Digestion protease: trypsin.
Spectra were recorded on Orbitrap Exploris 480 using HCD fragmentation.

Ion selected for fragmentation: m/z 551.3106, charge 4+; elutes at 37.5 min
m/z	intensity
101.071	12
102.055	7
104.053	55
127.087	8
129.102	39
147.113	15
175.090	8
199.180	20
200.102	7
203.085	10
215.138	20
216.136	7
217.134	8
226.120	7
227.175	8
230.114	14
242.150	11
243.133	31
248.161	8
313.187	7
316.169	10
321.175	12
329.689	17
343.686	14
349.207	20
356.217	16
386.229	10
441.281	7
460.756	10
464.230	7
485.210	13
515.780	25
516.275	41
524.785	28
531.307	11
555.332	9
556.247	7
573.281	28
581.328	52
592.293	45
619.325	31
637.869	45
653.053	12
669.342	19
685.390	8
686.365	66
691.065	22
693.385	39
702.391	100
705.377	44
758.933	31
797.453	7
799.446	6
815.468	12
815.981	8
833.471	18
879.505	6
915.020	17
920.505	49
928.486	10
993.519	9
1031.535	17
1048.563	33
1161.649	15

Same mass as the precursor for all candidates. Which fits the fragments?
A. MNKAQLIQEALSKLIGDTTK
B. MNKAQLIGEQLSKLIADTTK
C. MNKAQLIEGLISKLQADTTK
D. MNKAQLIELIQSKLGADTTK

D, i.e. MNKAQLIELIQSKLGADTTK. Match counts for b and y ions: 15 for A, 15 for B, 17 for C and 26 for D.

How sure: 0.99
Explained peaks: 147.113: y1+, 248.161: y2+, 349.207: y3+, 464.230: y4+, 592.293: y6+, 705.377: y7+, 833.471: y8+, 920.505: y9+, 460.756: y9++, 1048.563: y10+, 524.785: y10++, 1161.649: y11+, 581.328: y11++, 637.869: y12++, 702.391: y13++, 758.933: y14++, 815.468: y15++, 879.505: y16++, 915.020: y17++, 653.053: y18+++, 691.065: y19+++, 573.281: b5+, 686.365: b6+, 343.686: b6++, 799.446: b7+, 928.486: b8+, 129.102: y1-H2O+, 1031.535: y10-NH3+, 515.780: y10-H2O++, 516.275: y10-NH3++, 693.385: y13-H2O++, 669.342: b6-NH3+, 797.453: b14-NH3++, 199.180: internal-LI-CO, 200.102: internal-AQ, 215.138: internal-IE-CO, 216.136: internal-SK, 227.175: internal-LI, 242.150: internal-QL, 243.133: internal-IE, 313.187: internal-AQL, 356.217: internal-LIE, 441.281: internal-KAQL, 101.071: Imm-Q, 102.055: Imm-E, 104.053: Imm-M